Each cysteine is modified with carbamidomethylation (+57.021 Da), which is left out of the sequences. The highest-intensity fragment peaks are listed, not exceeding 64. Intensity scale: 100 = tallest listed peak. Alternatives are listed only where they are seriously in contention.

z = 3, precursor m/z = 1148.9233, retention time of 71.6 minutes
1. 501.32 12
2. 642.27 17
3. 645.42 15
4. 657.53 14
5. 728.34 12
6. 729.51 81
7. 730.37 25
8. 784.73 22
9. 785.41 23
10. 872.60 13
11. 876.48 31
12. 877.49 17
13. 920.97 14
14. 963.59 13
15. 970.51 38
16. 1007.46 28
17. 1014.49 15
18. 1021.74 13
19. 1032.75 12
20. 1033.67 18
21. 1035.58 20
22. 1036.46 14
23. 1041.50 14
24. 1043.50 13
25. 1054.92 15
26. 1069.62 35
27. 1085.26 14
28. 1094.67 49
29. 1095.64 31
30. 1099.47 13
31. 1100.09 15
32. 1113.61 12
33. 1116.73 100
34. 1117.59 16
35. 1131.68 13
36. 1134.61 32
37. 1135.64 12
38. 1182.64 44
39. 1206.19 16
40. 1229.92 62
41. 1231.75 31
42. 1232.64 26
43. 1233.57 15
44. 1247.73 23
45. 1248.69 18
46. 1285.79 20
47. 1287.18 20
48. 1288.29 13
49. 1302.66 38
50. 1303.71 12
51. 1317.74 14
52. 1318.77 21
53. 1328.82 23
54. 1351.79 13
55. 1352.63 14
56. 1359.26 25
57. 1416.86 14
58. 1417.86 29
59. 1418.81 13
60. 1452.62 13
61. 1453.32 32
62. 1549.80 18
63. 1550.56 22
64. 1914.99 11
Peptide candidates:
- GIDAGKDQSYVLAVLNQEQLAHSMFPLGDTVK [99%]
Mods: none; Monoisotopic mass: 3443.7395 Da; Share of listed intensity explained: 48%; Bond coverage: 16 of 31; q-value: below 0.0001; Source protein: tRNA-specific 2-thiouridylase MnmA (mnmA, U1FFM0); Residues: 142-173; Species: Cutibacterium granulosum; Measured neutral mass: 3443.748 Da; Stretches of unproven order: G1-K6, N16-L20, S23-M24, P26-D29, T30-K32
Marked peaks:
1. 501.32 12 <y(5)-H2O>
2. 642.27 17 <unassigned>
3. 645.42 15 <unassigned>
4. 657.53 14 <b(7)>
5. 728.34 12 <unassigned>
6. 729.51 81 <y(7)>
7. 730.37 25 <y(7) 13C>
8. 784.73 22 <b(22) 3+>
9. 785.41 23 <b(8)>
10. 872.60 13 <b(9)>
11. 876.48 31 <y(8)>
12. 877.49 17 <y(8) 13C>
13. 920.97 14 <unassigned>
14. 963.59 13 <unassigned>
15. 970.51 38 <unassigned>
16. 1007.46 28 <unassigned>
17. 1014.49 15 <y(18) 2+>
18. 1021.74 13 <unassigned>
19. 1032.75 12 <unassigned>
20. 1033.67 18 <b(29) 3+>
21. 1035.58 20 <b(10)>
22. 1036.46 14 <b(10) 13C>
23. 1041.50 14 <unassigned>
24. 1043.50 13 <unassigned>
25. 1054.92 15 <unassigned>
26. 1069.62 35 <unassigned>
27. 1085.26 14 <unassigned>
28. 1094.67 49 <y(10)>
29. 1095.64 31 <y(10) 13C>
30. 1099.47 13 <unassigned>
31. 1100.09 15 <unassigned>
32. 1113.61 12 <unassigned>
33. 1116.73 100 <unassigned>
34. 1117.59 16 <unassigned>
35. 1131.68 13 <unassigned>
36. 1134.61 32 <b(11)>
37. 1135.64 12 <b(11) 13C>
38. 1182.64 44 <unassigned>
39. 1206.19 16 <unassigned>
40. 1229.92 62 <unassigned>
41. 1231.75 31 <y(11)>
42. 1232.64 26 <y(11) 13C>
43. 1233.57 15 <unassigned>
44. 1247.73 23 <b(12)>
45. 1248.69 18 <b(12) 13C>
46. 1285.79 20 <unassigned>
47. 1287.18 20 <y(23) 2+>
48. 1288.29 13 <unassigned>
49. 1302.66 38 <y(12)>
50. 1303.71 12 <y(12) 13C>
51. 1317.74 14 <unassigned>
52. 1318.77 21 <b(13)>
53. 1328.82 23 <unassigned>
54. 1351.79 13 <unassigned>
55. 1352.63 14 <unassigned>
56. 1359.26 25 <unassigned>
57. 1416.86 14 <unassigned>
58. 1417.86 29 <b(14)>
59. 1418.81 13 <b(14) 13C>
60. 1452.62 13 <y(26) 2+>
61. 1453.32 32 <unassigned>
62. 1549.80 18 <b(29) 2+>
63. 1550.56 22 <unassigned>
64. 1914.99 11 <y(17)>

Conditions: The material is from Cutibacterium granulosum DSM 20700. Digestion enzyme: trypsin. Precursors were fragmented using CID; instrument: Orbitrap Fusion Lumos. The fragment scans are low resolution (about ±0.5 m/z).